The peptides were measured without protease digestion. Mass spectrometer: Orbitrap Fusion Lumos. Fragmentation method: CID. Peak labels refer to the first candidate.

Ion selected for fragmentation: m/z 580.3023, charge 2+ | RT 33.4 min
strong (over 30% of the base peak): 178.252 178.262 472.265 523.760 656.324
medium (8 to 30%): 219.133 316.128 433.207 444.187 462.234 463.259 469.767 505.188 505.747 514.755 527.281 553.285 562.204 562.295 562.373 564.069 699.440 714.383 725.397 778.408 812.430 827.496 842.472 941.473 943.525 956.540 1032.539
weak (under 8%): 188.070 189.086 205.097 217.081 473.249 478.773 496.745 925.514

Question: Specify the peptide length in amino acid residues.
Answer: It contains 10 residues.

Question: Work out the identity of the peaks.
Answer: 219.13 y2; 714.38 y6; 842.47 y7; 943.53 y8; 472.27 y8 2+; 217.08 b2; 778.41 b7; 941.47 b8; 514.76 b9 2+; 925.51 y8-H2O; 463.26 y8-H2O 2+; 462.23 b8-H2O 2+; 505.75 b9-H2O 2+; 189.09 a2

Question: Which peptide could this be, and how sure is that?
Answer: SETKKGFYSL
Match probability: 99%
Further peaks fit a co-eluting peptide: KTKEVIQEW/2 at m/z 580.82, with 205.10 y1; 699.44 b6; 827.50 b7; 956.54 b8; 1032.54 y8